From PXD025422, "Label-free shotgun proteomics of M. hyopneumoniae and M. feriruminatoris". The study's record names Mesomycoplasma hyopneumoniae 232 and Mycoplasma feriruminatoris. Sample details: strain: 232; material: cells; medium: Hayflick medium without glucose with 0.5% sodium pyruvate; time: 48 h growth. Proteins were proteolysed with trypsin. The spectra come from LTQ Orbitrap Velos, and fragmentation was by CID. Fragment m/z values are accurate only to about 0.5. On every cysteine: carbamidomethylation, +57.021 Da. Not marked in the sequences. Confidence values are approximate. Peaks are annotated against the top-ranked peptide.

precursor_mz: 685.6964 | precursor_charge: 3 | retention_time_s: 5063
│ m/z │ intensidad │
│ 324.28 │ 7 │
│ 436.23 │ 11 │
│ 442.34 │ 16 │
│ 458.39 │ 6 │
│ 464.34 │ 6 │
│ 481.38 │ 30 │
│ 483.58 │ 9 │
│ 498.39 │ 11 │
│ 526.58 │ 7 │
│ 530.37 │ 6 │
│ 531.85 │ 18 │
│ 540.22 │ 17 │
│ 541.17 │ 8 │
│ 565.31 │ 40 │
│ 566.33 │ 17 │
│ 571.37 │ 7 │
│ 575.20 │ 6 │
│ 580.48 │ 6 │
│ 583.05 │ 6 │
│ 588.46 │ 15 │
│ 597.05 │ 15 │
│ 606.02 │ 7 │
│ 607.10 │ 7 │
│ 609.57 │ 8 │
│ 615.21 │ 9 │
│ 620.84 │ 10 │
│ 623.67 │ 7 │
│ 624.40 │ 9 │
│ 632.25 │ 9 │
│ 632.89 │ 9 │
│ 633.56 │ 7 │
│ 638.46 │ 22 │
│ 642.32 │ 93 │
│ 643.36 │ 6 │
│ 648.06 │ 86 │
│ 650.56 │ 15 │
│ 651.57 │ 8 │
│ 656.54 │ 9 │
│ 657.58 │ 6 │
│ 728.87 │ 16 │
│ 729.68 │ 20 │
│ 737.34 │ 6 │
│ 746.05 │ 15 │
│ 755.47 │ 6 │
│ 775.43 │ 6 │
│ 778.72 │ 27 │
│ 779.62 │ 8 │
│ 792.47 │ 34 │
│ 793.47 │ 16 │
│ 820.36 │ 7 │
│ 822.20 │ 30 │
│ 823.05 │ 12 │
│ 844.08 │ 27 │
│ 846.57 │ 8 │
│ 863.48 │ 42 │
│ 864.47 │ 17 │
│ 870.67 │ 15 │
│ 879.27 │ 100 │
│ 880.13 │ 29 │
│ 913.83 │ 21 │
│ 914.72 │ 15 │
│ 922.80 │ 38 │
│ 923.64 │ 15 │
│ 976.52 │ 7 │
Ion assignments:
  436.23 y3
  565.31 y4
  792.47 y6
  863.48 y7
  976.52 y8
  728.87 y12²⁺
  778.72 y13²⁺
  822.20 y14²⁺
  879.27 y15²⁺
  922.80 y16²⁺
  648.06 y17³⁺
  755.47 b7
  540.22 b10²⁺
  597.05 b11²⁺
  632.25 b12²⁺
  746.05 b14²⁺
  775.43 y6-NH3
  566.33 y4 iso1
  793.47 y6 iso1
  864.47 y7 iso1
Ranking:
1. NPSNSVRPNLLANIENFR	99%
Molecular formula: C88H143N29O28
Mass error: +0.8 ppm
Explained intensity: 49%
Organism: Mesomycoplasma hyopneumoniae
Observed mass: 2054.067 Da